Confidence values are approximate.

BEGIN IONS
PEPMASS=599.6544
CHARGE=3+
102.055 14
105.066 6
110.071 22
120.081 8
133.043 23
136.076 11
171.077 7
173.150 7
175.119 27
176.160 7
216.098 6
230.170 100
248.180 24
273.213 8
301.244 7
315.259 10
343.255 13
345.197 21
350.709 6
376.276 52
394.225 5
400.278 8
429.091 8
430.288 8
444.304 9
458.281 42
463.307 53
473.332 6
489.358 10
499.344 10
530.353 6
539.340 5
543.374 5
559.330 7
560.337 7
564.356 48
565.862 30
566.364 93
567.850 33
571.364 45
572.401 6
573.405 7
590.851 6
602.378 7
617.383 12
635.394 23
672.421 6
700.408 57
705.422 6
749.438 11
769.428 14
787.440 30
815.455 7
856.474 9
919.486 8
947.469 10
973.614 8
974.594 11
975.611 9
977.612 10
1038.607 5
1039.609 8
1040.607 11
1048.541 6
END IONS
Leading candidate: [+229.1629]-DILESC[+57.0215]TNATSK[+229.1629] (very strong, 99%)
Modifications: a TMT 6/10/11-plex tag on the N-terminus, carbamidomethylation on C6 and a TMT 6/10/11-plex tag on K12
Molecular formula: C69[13C]8H131N17[15N]2O27S
Theoretical neutral mass: 1795.9392 Da
Share of listed intensity explained: 51%
Bonds covered: 11 of 11
Neutral mass: 1795.941 Da
Stretches of unproven order: none
Peaks accounted for: tag ion (230.170); b4+ (700.408); y2+ (463.307); y1+ (376.276); y3+ (564.356); b3+ (571.364); b2+ (458.281); b5+ (787.440); imm C(cam) (133.043); y4+ (635.394); b1+ (345.197); imm E (102.055); b5-H2O+ (769.428); y4-H2O+ (617.383); y5+ (749.438); b6+ (947.469); a2+ (430.288); a3+ (543.374)

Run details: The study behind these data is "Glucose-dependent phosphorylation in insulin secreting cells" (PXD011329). The sample material stems from Rattus norvegicus. Experimental condition: strain: INS-1E; material: cell lysate; medium: Krebs-Ringer bicarbonate HEPES buffer; multiplexed conditions: high glucose 16.7 mM and low glucose 2.5 mM at 5, 30 and 60 min. Digested with trypsin. Spectrometer: LTQ Orbitrap Elite.